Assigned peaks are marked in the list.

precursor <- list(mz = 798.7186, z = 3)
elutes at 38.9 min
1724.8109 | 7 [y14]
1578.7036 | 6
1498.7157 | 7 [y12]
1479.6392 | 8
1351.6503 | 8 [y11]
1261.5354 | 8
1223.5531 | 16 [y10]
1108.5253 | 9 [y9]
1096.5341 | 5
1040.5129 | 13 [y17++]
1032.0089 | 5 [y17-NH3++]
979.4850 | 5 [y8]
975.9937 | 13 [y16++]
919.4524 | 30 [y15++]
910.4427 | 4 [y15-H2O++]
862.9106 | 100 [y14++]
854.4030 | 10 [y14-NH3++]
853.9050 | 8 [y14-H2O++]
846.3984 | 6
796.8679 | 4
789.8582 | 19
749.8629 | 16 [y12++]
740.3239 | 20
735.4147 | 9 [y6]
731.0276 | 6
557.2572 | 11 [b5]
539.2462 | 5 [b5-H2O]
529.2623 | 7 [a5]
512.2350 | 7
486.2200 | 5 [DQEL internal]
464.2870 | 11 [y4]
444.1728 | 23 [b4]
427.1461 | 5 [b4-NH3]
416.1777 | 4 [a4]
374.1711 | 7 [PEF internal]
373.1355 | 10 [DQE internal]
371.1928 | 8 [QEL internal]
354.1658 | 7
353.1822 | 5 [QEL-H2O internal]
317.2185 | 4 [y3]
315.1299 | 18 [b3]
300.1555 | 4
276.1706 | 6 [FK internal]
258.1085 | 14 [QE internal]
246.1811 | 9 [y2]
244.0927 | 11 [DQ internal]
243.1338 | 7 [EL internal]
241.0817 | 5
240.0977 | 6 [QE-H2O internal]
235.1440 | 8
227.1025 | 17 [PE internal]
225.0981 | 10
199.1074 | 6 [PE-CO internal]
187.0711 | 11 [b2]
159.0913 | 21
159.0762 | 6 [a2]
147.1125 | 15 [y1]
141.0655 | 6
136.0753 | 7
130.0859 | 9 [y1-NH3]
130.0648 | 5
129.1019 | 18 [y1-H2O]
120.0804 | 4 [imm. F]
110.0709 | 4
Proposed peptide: ADQELLPEFKDEEDRDFAVK, very strong, 99%
PTMs: none
Chemical formula: C105H160N26O38
Monoisotopic mass: 2393.1387 Da
Matched intensity: 76%
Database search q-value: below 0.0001
Measured neutral mass: 2393.134 Da
Stretches of unproven order: A1-D2, P7-E8, E13-D14, R15-D16

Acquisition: The sample was sourced from Prevotella intermedia ATCC 25611 = DSM 20706. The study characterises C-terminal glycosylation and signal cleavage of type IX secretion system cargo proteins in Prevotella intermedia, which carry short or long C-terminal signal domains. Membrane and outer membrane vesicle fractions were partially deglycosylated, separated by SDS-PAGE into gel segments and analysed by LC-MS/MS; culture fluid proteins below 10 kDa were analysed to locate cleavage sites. The sample: strain: ATCC 25611; medium: brain-heart infusion and tryptic soy broth with hemin, vitamin K and cysteine; time: 24 h growth. Digest: trypsin. Mass spectrometer: Orbitrap Fusion Lumos.